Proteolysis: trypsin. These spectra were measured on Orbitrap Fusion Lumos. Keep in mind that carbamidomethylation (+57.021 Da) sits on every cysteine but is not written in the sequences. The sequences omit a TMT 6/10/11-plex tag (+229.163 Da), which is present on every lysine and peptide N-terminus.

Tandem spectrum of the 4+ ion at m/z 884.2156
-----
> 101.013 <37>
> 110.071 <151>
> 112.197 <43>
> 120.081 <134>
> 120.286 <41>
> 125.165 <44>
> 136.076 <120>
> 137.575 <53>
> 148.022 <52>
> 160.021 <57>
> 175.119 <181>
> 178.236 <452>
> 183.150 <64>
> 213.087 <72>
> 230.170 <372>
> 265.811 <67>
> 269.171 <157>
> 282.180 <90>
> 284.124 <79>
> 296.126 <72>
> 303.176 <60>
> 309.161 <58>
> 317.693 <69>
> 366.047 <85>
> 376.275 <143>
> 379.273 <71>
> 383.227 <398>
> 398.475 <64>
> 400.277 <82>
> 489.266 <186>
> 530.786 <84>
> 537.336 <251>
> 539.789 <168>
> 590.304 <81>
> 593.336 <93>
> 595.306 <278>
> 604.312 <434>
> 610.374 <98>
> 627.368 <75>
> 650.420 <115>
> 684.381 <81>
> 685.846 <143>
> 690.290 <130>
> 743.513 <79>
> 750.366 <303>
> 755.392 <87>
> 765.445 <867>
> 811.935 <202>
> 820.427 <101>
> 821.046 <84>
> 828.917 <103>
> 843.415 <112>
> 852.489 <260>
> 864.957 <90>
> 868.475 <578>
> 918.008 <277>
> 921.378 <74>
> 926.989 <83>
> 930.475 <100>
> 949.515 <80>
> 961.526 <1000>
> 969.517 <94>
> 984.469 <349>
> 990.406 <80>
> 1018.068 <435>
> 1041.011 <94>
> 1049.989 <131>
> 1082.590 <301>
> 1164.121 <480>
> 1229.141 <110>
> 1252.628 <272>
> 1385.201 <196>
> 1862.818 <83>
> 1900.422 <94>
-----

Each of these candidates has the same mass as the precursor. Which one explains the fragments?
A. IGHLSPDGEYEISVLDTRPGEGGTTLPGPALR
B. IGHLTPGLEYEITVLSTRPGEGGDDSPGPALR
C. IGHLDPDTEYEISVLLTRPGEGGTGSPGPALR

Answer: C (IGHLDPDTEYEISVLLTRPGEGGTGSPGPALR). Tally of matched b and y ions: 7 for A, 7 for B and 24 for C.

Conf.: near certain, 99%
Ion assignments:
- immonium H, 110.071
- immonium Y, 136.076
- y1, 175.119
- int DP, 213.087
- whole tag, 230.170
- b3(2+), 269.171
- int PAL, 282.180
- int PGE, 284.124
- b5(2+), 383.227
- b2, 400.277
- b7(2+), 489.266
- b8-H2O(2+), 530.786
- b3, 537.336
- b8(2+), 539.789
- y6-NH3, 593.336
- b9-H2O(2+), 595.306
- b9(2+), 604.312
- y6, 610.374
- b4, 650.420
- b10(2+), 685.846
- b11(2+), 750.366
- y16(2+), 755.392
- b5, 765.445
- y17(2+), 811.935
- y18(2+), 868.475
- y19(2+), 918.008
- y20(2+), 961.526
- y11, 969.517
- y21(2+), 1018.068
- y22(2+), 1082.590
- y23(2+), 1164.121
- y14, 1252.628
- y27(2+), 1385.201